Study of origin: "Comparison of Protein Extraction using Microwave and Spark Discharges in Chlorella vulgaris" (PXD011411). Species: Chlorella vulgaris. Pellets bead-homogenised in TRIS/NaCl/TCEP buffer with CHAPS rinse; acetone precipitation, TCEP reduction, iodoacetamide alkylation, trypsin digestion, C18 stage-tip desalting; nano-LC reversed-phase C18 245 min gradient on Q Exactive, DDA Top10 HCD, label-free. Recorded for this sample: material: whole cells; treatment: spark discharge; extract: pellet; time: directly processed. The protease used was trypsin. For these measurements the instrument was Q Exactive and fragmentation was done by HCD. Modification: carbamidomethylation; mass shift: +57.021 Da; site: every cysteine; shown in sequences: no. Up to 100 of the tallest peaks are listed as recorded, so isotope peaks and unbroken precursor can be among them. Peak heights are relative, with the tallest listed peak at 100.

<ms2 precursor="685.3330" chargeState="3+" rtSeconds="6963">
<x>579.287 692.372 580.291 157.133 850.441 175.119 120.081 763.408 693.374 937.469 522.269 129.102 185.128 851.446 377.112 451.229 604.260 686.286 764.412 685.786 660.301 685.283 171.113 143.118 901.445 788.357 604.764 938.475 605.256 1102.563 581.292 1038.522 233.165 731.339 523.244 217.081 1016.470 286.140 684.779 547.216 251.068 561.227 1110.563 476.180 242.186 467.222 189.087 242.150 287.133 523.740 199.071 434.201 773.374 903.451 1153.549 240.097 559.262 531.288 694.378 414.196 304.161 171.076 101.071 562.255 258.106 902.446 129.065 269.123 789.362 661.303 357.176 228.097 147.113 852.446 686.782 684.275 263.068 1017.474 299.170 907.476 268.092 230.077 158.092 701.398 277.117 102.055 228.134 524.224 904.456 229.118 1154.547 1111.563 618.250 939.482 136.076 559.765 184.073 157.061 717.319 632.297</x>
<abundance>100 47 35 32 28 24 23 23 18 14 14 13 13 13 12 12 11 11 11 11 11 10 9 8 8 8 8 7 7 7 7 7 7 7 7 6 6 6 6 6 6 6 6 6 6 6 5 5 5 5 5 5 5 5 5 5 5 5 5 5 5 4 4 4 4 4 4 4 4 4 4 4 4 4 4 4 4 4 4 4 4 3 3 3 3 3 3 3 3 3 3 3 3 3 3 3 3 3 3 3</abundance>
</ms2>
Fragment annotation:
  175.12 y1+ +R
  304.16 y2+ +E
  451.23 y3+ +F
  522.27 y4+ +A
  579.29 y5+ +G
  692.37 y6+ +L
  763.41 y7+ +A
  850.44 y8+ +S
  937.47 y9+ +S
  1038.52 y10+ +T
  1153.55 y11+ +D
  185.13 b2+ +AI
  299.17 b3+ +N
  414.20 b4+ +D
  561.23 b5+ +M(ox)
  660.30 b6+ +V
  731.34 b7+ +A
  788.36 b8+ +G
  901.45 b9+ +L
  1016.47 b10+ +D
  158.09 y1-NH3+
  287.13 y2-NH3+
  434.20 y3-NH3+
  562.26 y5-NH3+
  157.13 a2+
  101.07 int AG-CO
  129.07 int AG
  143.12 int VA-CO
  171.08 int TS-H2O
  171.11 int VA
  189.09 int TS
  199.07 int DT-H2O
  217.08 int DT
  228.13 int IN
  229.12 int LD
  230.08 int ND
  242.15 int AGL
  263.07 int DM(ox)
  277.12 int FE
  286.14 int GLD
  357.18 int AGLD
  377.11 int NDM(ox)
  476.18 int NDM(ox)V
  102.06 immonium E
  120.08 immonium F
  580.29 y5+ iso1
  581.29 y5+ iso2
  661.30 b6+ iso1
  693.37 y6+ iso1
  694.38 y6+ iso2
  764.41 y7+ iso1
  789.36 b8+ iso1
  851.45 y8+ iso1
  852.45 y8+ iso2
  902.45 b9+ iso1
  938.48 y9+ iso1
  939.48 y9+ iso2
  1017.47 b10+ iso1
  1154.55 y11+ iso1
Match: AINDM(ox)VAGLDTSSALGAFER, probability 99%
PTMs: oxidation on M5
Intensity explained: 74%
Backbone bonds with an ion: 18 of 19
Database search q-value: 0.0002
Precursor neutral mass: 2052.977 Da